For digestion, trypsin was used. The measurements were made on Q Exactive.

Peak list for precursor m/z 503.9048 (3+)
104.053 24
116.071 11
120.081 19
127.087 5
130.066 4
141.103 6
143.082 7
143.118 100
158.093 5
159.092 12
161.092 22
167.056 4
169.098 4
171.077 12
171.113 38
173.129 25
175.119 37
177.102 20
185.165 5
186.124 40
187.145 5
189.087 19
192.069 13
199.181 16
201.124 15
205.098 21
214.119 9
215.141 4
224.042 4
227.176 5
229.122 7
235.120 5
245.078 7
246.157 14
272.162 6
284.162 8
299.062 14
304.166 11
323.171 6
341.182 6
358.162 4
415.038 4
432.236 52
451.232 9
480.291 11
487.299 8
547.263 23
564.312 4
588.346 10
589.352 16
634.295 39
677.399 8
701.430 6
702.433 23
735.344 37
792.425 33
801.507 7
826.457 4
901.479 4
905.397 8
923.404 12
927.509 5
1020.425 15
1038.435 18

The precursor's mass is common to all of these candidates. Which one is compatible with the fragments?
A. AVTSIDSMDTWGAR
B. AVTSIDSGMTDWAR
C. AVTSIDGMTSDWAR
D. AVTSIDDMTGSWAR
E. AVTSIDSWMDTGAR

Final answer: C, AVTSIDGMTSDWAR.

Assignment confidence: 0.99
Ions assigned: 175.119 is y1; 246.157 is y2; 432.236 is y3; 547.263 is y4; 634.295 is y5; 735.344 is y6; 923.404 is y8; 1038.435 is y9; 171.113 is b2; 272.162 is b3; 158.093 is y1-NH3; 905.397 is y8-H2O; 1020.425 is y9-H2O; 341.182 is b4-H2O; 143.118 is a2; 161.092 is internal TS-CO; 171.077 is internal TS-H2O; 173.129 is internal VT-CO; 189.087 is internal TS; 201.124 is internal VT; 104.053 is imm M; 159.092 is imm W